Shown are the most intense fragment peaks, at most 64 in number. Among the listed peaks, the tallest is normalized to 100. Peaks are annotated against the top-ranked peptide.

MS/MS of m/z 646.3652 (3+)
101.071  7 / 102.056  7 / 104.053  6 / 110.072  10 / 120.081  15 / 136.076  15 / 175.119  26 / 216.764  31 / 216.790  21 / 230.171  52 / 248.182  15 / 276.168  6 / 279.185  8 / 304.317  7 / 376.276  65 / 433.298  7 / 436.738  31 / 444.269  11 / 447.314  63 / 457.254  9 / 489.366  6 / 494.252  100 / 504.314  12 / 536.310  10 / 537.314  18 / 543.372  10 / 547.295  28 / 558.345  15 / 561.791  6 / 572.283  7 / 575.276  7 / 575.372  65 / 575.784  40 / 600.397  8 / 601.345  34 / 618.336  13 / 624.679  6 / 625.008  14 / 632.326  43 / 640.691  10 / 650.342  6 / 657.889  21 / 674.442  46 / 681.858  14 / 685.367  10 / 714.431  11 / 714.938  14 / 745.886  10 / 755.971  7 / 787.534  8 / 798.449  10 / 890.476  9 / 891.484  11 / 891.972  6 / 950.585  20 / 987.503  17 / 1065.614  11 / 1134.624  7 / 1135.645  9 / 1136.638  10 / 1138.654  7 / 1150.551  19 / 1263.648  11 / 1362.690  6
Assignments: y1 (376.276), y2 (447.314), y3 (575.372), y4 (674.442), y5 (787.534), y6 (950.585), y7 (1065.614), b5^2+ (436.738), b6 (987.503), b6^2+ (494.252), b7 (1150.551), b7^2+ (575.784), b8 (1263.648), b8^2+ (632.326), b9^2+ (681.858), b10^2+ (745.886), y3-NH3 (558.345), precursor-NH3^3+ (640.691), Imm-Q (101.071), Imm-E (102.056), Imm-Y (136.076), cleaved tag (230.171)
Rank 1: (tmt)-EREIDDYIVQAK(tmt)
Posterior probability: 0.98
Mods: a TMT 6/10/11-plex tag on the N-terminus and a TMT 6/10/11-plex tag on K12
Mass error: +3.4 ppm
Intensity explained: 58%
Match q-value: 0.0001
Precursor neutral mass: 1936.074 Da

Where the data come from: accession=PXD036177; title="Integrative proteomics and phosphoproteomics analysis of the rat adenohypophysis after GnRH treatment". The sample comes from Rattus norvegicus. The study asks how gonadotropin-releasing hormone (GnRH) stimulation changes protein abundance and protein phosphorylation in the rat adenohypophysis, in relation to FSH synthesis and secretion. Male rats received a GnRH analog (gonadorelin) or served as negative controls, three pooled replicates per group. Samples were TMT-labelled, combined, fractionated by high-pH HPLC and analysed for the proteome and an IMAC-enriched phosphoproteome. Recorded for this sample: material: adenohypophysis; multiplexed conditions: negative control and GnRH (gonadorelin) treated. Enzymatic digestion was performed using trypsin. Mass spectrometer Q Exactive HF, fragmentation HCD.